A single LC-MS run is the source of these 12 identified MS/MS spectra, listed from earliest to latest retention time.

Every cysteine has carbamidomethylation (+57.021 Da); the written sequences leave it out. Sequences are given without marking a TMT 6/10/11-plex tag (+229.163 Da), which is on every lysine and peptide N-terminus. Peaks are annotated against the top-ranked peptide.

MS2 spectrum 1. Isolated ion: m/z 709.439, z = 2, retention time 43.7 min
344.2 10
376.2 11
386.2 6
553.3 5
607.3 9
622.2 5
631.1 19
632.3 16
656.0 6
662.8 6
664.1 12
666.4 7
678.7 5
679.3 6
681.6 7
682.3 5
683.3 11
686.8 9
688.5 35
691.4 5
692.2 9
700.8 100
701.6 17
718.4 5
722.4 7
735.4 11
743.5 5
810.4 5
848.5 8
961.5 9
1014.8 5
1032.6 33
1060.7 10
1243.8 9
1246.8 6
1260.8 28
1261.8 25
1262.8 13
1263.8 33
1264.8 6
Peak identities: 700.8: prec-H2O 2+, 1032.6: y7, 376.2: y1, 735.4: y4, 607.3: y3, 961.5: y6, 848.5: y5, 666.4: b4-NH3, 386.2: b1, 553.3: b3-NH3, 718.4: y4-NH3
Candidates, best first:
  RALIQCAK (high)
Explained intensity: 38%
Precursor neutral mass: 1416.863 Da

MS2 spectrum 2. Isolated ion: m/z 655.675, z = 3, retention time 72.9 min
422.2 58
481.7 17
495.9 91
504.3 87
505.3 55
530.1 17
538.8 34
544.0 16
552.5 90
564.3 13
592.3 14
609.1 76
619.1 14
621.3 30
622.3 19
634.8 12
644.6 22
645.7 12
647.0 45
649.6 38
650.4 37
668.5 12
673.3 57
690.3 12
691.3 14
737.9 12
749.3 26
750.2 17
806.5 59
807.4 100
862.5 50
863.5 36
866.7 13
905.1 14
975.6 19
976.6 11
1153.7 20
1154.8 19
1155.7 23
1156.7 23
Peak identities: 495.9: b6 2+, 552.5: b7 2+, 609.1: b8 2+, 422.2: b5 2+, 673.3: b9 2+, 862.5: y8, 649.6: prec-H2O 3+, 621.3: y6, 749.3: y7, 975.6: y9, 619.1: y11 2+, 592.3: b3, 564.3: y5, 976.6: y9 13C
Candidates, best first:
  TFNHNFILQGSSTNR (high)
Explained intensity: 44%
Precursor neutral mass: 1964.003 Da

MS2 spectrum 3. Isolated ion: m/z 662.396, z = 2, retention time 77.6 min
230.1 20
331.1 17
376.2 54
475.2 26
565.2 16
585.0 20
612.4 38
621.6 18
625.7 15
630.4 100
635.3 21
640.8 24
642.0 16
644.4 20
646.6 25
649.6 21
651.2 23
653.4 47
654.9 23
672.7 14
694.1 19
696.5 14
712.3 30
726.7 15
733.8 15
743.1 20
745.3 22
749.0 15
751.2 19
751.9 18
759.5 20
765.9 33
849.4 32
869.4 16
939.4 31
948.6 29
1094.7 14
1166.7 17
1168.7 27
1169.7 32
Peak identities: 376.2: y1, 653.4: prec-H2O 2+, 612.4: y3, 849.4: b5, 712.3: b4, 948.6: b6, 475.2: y2, 759.5: y4, 331.1: b1, 565.2: b3
Candidates, best first:
  TSFFHVK (high)
Explained intensity: 31%
Precursor neutral mass: 1322.777 Da

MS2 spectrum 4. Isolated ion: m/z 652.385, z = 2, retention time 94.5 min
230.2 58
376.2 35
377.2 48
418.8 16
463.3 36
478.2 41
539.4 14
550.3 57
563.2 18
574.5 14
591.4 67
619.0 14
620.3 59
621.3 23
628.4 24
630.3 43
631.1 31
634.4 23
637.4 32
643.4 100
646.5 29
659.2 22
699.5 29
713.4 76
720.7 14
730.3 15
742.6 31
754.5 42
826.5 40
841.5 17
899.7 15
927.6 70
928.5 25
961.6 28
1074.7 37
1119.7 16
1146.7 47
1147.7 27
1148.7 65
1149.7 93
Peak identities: 643.4: prec-H2O 2+, 713.4: y4, 927.6: y6, 591.4: b3, 550.3: y3, 377.2: b1, 754.5: b4, 478.2: b2, 826.5: y5, 463.3: y2, 376.2: y1, 928.5: b6, 563.2: a3, 841.5: b5
Candidates, best first:
  FTLYSSK (high)
Explained intensity: 45%
Precursor neutral mass: 1302.755 Da

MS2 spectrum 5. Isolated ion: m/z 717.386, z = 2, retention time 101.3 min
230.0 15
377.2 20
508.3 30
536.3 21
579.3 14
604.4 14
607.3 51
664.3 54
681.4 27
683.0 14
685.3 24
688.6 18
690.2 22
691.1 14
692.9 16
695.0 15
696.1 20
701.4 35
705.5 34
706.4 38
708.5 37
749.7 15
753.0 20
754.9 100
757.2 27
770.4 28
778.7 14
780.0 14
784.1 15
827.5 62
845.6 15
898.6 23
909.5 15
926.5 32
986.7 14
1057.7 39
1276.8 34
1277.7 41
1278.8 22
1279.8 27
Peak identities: 827.5: y5, 664.3: y4, 607.3: y3 or b3, 1057.7: y7, 708.5: prec-H2O 2+, 926.5: y6, 508.3: b2, 770.4: b4, 898.6: b6, 536.3: y2, 377.2: b1, 909.5: y6-NH3, 579.3: a3
Candidates, best first:
  FMVYGACK (high)
Explained intensity: 39%
Precursor neutral mass: 1432.757 Da

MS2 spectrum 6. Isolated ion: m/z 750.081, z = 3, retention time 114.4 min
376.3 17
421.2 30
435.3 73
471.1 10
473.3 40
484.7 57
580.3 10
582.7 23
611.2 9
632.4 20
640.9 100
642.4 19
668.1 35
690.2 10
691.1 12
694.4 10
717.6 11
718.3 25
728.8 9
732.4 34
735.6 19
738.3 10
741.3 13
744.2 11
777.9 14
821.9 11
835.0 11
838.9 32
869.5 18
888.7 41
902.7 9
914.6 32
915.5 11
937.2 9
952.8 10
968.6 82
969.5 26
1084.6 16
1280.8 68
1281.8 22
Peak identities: 640.9: y10 2+, 968.6: b7, 435.3: b6 2+, 1280.8: y10, 484.7: b7 2+, 668.1: b11 2+, 732.4: b5, 914.6: y6, 969.5: b7 13C, 582.7: b9 2+, 1281.8: y10 13C, 869.5: b6, 376.3: y1, 1084.6: y8, 777.9: b13 2+, 744.2: prec-H2O 3+, 835.0: b14 2+, 915.5: y6 13C, 690.2: y11 2+, 694.4: y4, 580.3: y3, 611.2: b10 2+, 937.2: b16 2+
Candidates, best first:
  VTMNGHVPVGLYGNGFK (high)
Explained intensity: 68%
Precursor neutral mass: 2247.221 Da

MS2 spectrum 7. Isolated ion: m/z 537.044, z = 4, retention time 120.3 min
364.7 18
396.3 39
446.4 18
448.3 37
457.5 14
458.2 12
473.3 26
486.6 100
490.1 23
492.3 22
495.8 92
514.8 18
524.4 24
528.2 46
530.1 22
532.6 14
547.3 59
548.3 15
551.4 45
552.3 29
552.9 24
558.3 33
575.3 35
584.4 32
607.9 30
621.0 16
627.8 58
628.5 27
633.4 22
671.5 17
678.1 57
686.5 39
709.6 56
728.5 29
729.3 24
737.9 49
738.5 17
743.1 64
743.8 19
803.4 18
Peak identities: 627.8: y8 2+, 709.6: y9 2+, 737.9: y10 2+, 558.3: b3, 584.4: y3, 728.5: b5, 490.1: b7 2+, 671.5: b4, 532.6: prec-H2O 4+
Candidates, best first:
  ISQLGYSCFYIHAK (fairly high)
Explained intensity: 23%
Precursor neutral mass: 2144.147 Da

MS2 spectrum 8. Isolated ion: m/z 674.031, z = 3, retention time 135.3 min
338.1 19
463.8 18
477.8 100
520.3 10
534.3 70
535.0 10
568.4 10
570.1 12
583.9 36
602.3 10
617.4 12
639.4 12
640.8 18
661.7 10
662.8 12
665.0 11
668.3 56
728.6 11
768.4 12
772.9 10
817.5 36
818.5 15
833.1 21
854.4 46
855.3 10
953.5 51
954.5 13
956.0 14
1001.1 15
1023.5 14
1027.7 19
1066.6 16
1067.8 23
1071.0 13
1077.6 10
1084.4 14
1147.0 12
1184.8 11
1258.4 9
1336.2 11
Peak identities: 668.3: prec-H2O 3+, 953.5: y8, 854.4: y7, 817.5: b5, 583.9: b8 2+, 1067.8: b7, 833.1: b13-H2O 2+, 338.1: y2, 640.8: b9 2+, 1066.6: y9, 818.5: b5 13C, 639.4: y5, 768.4: b12-H2O 2+, 602.3: y10 2+, 568.4: y4, 772.9: y13 2+, 855.3: y7 13C
Candidates, best first:
  VFPPFHLVNTATEYR (high)
Explained intensity: 48%
Precursor neutral mass: 2019.071 Da

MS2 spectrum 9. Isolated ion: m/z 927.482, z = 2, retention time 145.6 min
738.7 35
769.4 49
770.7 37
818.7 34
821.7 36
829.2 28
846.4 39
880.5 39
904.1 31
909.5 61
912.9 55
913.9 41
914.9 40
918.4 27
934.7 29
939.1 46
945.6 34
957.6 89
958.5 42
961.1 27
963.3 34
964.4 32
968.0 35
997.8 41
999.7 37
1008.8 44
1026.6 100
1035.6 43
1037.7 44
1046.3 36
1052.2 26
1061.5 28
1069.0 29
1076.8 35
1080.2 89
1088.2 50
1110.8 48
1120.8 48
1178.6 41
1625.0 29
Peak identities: 909.5: y8, 769.4: y14 2+, 1008.8: y9, 1178.6: y11, 846.4: b6, 945.6: b7, 829.2: b6-NH3, 918.4: prec-H2O 2+
Candidates, best first:
  SNNMGIVGGFTQMIR (fairly high)
Explained intensity: 19%
Precursor neutral mass: 1852.949 Da

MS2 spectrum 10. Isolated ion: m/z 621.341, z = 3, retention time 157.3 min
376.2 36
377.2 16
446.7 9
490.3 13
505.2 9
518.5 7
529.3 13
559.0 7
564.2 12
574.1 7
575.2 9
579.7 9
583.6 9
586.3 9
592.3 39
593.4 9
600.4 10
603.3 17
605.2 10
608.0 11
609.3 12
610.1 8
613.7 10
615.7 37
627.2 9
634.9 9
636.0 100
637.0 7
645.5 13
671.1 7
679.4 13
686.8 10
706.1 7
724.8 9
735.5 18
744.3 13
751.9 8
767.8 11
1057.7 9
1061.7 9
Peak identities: 636.0: b9 2+, 592.3: y3, 615.7: prec-H2O 3+, 376.2: y1, 679.4: b10 2+, 529.3: b7 2+, 744.3: b11 2+, 1057.7: b7, 505.2: y2, 586.3: b8 2+, 446.7: b6-H2O 2+, 593.4: y3 13C, 575.2: y3-NH3, 751.9: y11 2+
Candidates, best first:
  MSTLTFFNVSEK (high)
Explained intensity: 54%
Precursor neutral mass: 1861.001 Da

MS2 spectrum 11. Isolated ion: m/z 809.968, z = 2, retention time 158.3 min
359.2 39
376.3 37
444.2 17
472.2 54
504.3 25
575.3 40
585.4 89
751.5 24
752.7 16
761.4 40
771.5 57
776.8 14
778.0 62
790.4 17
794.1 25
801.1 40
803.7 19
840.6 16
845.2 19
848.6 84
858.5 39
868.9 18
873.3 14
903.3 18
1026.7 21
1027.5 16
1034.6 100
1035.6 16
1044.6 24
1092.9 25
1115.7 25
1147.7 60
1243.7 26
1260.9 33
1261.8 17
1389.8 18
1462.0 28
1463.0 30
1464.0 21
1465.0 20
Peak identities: 1034.6: y6, 585.4: b3, 848.6: y5, 1147.7: y7, 771.5: b4, 472.2: b2, 575.3: y3, 761.4: y4, 801.1: prec-H2O 2+, 858.5: b5, 359.2: b1, 376.3: y1, 1260.9: y8, 1243.7: b8, 1115.7: b7, 504.3: y2, 1044.6: b6, 1026.7: b6-H2O, 444.2: a2, 1261.8: y8 13C, 840.6: b5-H2O, 1027.5: b6-H2O 13C, 1035.6: y6 13C
Candidates, best first:
  ELLWSWAQK (high)
Explained intensity: 70%
Precursor neutral mass: 1617.921 Da

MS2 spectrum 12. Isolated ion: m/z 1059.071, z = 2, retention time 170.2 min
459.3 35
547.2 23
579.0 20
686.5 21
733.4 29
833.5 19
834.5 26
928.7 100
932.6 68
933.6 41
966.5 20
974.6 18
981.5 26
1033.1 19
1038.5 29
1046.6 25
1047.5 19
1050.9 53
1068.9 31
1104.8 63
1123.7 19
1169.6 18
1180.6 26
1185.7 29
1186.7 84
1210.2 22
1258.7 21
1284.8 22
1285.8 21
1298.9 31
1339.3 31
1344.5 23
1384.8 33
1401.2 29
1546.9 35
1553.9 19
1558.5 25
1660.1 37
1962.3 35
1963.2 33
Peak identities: 932.6: b7, 933.6: b7 13C, 459.3: b3, 1384.8: b11, 733.4: y5, 1185.7: y9, 1038.5: y8, 1180.6: b9, 547.2: y3, 1284.8: y10, 686.5: b5, 1285.8: y10 13C, 833.5: b6, 1553.9: b13-NH3
Candidates, best first:
  GGDINFVFTGFSVNGK (high)
Explained intensity: 32%
Precursor neutral mass: 2116.127 Da

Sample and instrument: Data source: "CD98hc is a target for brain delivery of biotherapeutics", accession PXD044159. In terms of species, the sample is from Homo sapiens. Proteins were proteolysed with trypsin. For these measurements the instrument was Orbitrap Fusion and fragmentation was done by CID. Fragment masses are of low resolution, good to about 0.5 m/z.